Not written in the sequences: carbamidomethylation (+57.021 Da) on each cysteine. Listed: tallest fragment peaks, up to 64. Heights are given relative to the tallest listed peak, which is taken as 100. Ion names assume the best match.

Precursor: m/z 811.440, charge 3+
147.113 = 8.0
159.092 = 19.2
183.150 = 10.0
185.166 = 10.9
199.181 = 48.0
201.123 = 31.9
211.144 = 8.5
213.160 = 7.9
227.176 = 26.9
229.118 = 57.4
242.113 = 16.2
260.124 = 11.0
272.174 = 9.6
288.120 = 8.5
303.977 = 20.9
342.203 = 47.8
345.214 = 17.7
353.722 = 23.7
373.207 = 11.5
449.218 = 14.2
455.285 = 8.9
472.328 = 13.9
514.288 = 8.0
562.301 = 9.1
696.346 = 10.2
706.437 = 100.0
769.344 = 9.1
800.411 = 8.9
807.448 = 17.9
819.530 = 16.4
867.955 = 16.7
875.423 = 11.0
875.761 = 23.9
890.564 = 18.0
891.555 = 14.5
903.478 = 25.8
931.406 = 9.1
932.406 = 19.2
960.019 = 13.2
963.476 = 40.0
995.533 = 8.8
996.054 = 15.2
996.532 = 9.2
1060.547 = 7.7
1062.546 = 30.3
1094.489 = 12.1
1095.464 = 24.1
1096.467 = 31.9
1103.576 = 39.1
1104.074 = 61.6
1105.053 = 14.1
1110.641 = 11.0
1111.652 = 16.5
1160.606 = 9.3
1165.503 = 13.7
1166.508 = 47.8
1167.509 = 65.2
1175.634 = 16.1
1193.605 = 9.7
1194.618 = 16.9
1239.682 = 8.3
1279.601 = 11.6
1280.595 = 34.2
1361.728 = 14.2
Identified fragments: 147.113 = y1; 867.955 = y15++; 903.478 = y16++; 960.019 = y17++; 995.533 = y18++; 1103.576 = y20++; 227.176 = b2; 514.288 = b5; 199.181 = a2; 1104.074 = y20++ 13C
Ranking:
- ILSEALATLATEHHELEQSLVK: good, 90%
Modified residues: none
Chemical formula: C107H178N28O36
Share of listed intensity explained: 19%
Bonds covered: 6 of 21
Protein's organism: Bos taurus
Neutral mass: 2431.298 Da
Probably co-isolated: YVWLVYEQEGPLK, 2+, precursor 812.43. Ions: 449.218 = b3; 562.301 = b4; 800.411 = y7; 963.476 = y8; 1062.546 = y9; 1175.634 = y10

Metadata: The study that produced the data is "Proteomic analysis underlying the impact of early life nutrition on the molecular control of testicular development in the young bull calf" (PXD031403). Sample organism: Bos taurus. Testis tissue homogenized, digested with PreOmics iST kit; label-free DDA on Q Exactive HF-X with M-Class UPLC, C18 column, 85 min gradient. Sample details: material: testes parenchyma. Digestion enzyme: trypsin. MS2 fragmentation method: HCD.